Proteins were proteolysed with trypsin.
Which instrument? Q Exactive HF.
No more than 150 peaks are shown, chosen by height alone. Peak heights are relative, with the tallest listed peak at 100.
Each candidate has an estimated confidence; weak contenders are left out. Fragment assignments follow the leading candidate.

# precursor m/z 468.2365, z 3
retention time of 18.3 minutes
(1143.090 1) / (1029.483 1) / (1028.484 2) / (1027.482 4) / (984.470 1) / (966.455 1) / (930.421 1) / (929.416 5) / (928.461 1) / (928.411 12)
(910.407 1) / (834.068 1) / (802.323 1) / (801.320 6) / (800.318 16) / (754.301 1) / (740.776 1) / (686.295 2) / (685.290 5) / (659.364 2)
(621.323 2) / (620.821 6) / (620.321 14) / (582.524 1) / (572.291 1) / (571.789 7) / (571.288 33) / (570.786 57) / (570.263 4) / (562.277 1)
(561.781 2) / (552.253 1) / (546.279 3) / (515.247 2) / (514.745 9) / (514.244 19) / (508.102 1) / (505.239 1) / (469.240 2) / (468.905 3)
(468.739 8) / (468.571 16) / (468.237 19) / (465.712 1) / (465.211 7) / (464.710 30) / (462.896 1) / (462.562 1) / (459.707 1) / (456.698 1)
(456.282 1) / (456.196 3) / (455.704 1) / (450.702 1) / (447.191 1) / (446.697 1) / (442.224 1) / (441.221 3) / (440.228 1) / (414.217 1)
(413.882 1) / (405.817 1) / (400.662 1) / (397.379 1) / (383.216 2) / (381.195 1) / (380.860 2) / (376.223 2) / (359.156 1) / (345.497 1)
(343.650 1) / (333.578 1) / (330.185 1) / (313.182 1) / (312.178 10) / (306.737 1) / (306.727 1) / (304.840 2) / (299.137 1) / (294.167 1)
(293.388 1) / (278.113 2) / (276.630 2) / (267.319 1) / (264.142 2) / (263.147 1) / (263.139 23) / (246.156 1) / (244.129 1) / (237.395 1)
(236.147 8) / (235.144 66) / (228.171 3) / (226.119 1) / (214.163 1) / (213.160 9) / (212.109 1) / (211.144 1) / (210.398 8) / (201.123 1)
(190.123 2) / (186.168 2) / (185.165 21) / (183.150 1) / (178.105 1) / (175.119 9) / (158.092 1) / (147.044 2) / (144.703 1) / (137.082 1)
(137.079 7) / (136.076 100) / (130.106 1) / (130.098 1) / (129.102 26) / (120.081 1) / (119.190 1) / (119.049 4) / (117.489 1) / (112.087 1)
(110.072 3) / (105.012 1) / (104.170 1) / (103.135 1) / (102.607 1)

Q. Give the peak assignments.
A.
- y1+, 175.119
- y2+, 312.178
- y3+, 441.221
- y4+, 570.263
- y5+, 685.290
- y6+, 800.318
- y6++, 400.662
- y7+, 928.411
- y7++, 464.710
- y8+, 1027.482
- y8++, 514.244
- y9++, 570.786
- y9+++, 380.860
- y10++, 620.321
- y10+++, 413.882
- b2+, 263.139
- b3+, 376.223
- y1-NH3+, 158.092
- y2-H2O+, 294.167
- y3-H2O++, 212.109
- y4-H2O+, 552.253
- y4-H2O++, 276.630
- y7-H2O+, 910.407
- y7-H2O++, 455.704
- y7-NH3++, 456.196
- y8-H2O++, 505.239
- y9-H2O++, 561.781
- a2+, 235.144
- p-NH3+++, 462.562
- p+++, 468.237
- internal-VI-CO, 185.165
- internal-VI, 213.160
- internal-VK, 228.171
- internal-KD, 244.129
- internal-KDD, 359.156
- internal-IVKD, 456.282
- immonium H, 110.072
- immonium R-NH3, 112.087
- immonium Y, 136.076
- immonium Y isotope, 137.079
- internal-VI-CO isotope, 186.168
- internal-VI isotope, 214.163
- a2+ isotope, 236.147
- b2+ isotope, 264.142
- y2+ isotope, 313.182
- y9+++ isotope, 381.195
- y10+++ isotope, 414.217
- y3+ isotope, 442.224
- y7-NH3++ isotope, 456.698
- p-NH3+++ isotope, 462.896
- y7++ isotope, 465.211
- y7++ 2nd isotope, 465.712
- p+++ isotope, 468.571
- p+++ 2nd isotope, 468.905
- p+++ 3rd isotope, 469.240
- y8++ isotope, 514.745
- y8++ 2nd isotope, 515.247
- y9++ isotope, 571.288
- y9++ 2nd isotope, 571.789
- y9++ 3rd isotope, 572.291
- y10++ isotope, 620.821
- y10++ 2nd isotope, 621.323
- y5+ isotope, 686.295
- y6+ isotope, 801.320
- y6+ 2nd isotope, 802.323
- y7+ isotope, 929.416
- y7+ 2nd isotope, 930.421
- y8+ isotope, 1028.484
- y8+ 2nd isotope, 1029.483

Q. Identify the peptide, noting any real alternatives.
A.
#1 YVIVKDDEEHR [99%]